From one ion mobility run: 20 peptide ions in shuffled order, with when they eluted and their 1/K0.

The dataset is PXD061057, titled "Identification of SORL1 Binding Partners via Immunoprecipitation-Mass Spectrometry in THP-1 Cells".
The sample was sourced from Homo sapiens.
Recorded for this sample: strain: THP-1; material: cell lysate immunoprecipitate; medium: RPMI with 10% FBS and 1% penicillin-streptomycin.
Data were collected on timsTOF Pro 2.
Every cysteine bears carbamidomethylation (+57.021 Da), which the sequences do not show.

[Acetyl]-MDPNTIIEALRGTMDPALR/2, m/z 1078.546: 69.9 min, 1/K0 1.242
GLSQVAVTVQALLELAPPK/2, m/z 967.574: 68.9 min, 1/K0 1.145
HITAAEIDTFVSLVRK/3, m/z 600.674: 53.4 min, 1/K0 0.903
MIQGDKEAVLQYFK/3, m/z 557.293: 45.9 min, 1/K0 0.828
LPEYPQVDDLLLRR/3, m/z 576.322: 54.9 min, 1/K0 0.837
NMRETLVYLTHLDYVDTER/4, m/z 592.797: 57.4 min, 1/K0 0.829
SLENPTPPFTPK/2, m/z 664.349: 38.4 min, 1/K0 0.916
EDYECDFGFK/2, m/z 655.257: 43.4 min, 1/K0 0.934
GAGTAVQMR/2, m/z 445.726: 14.5 min, 1/K0 0.779
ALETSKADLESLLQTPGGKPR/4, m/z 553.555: 45.0 min, 1/K0 0.874
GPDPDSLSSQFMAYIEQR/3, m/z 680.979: 65.5 min, 1/K0 0.888
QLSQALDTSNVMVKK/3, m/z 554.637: 33.2 min, 1/K0 0.854
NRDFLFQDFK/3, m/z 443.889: 44.9 min, 1/K0 0.735
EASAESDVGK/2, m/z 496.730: 9.4 min, 1/K0 0.795
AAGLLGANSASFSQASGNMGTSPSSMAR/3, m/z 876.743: 48.3 min, 1/K0 0.971
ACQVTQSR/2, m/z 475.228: 2.7 min, 1/K0 0.778
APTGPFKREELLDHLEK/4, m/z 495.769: 35.8 min, 1/K0 0.765
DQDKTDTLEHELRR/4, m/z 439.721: 23.4 min, 1/K0 0.731
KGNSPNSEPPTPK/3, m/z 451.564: 11.3 min, 1/K0 0.747
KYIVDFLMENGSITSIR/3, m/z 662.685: 61.5 min, 1/K0 0.865